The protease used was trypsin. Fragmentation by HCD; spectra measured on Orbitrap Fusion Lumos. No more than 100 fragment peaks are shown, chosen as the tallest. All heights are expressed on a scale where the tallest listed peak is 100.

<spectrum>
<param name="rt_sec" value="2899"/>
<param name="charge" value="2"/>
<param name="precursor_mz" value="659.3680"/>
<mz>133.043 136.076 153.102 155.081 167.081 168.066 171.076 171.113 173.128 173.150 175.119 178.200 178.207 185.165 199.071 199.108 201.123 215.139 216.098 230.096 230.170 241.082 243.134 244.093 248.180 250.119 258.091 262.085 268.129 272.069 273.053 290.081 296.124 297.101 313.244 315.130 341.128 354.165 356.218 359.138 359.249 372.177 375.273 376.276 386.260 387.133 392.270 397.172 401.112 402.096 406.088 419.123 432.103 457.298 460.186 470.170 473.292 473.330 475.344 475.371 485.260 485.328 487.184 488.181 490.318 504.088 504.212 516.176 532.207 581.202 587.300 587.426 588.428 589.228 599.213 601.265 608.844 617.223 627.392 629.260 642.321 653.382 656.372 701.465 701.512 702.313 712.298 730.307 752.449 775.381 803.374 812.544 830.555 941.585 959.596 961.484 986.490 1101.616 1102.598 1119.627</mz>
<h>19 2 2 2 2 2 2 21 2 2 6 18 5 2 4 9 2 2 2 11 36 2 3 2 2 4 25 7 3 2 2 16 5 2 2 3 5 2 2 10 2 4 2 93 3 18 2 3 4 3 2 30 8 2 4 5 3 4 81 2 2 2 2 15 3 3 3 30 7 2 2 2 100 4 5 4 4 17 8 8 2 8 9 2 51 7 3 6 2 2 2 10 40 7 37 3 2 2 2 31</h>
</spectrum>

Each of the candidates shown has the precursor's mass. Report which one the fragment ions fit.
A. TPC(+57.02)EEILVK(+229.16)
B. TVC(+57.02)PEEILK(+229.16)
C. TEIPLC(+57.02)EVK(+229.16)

A

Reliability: very high, 99%
Peak identities: 588.428 is y3; 376.276 is y1; 475.344 is y2; 701.512 is y4; 830.555 is y5; 959.596 is y6; 230.170 is tag ion; 1119.627 is y7; 516.176 is int(PC(+57.02)EE); 419.123 is int(C(+57.02)EE); 258.091 is int(PC(+57.02)); 171.113 is a2; 133.043 is imm. C(cam); 387.133 is int(PC(+57.02)E); 617.223 is b5; 290.081 is int(C(+57.02)E); 488.181 is b4; 230.096 is int(PC(+57.02)-CO); 359.138 is b3; 812.544 is y5-H2O; 199.108 is b2; 629.260 is int(PC(+57.02)EEI); 941.585 is y6-H2O; 262.085 is int(C(+57.02)E-CO); 532.207 is int(C(+57.02)EEI); 702.313 is a6; 730.307 is b6; 599.213 is b5-H2O; 341.128 is b3-H2O; 470.170 is b4-H2O; 460.186 is a4; 608.844 is y8^2; 372.177 is int(EEI); 589.228 is a5; 401.112 is int(C(+57.02)EE-H2O); 712.298 is b6-H2O; 243.134 is int(EI); 356.218 is int(EIL); 359.249 is y1-NH3; 1101.616 is y7-H2O; 354.165 is int(EEI-H2O); 485.260 is int(EEIL); 1102.598 is y7-NH3; 215.139 is int(EI-CO); 272.069 is int(C(+57.02)E-H2O)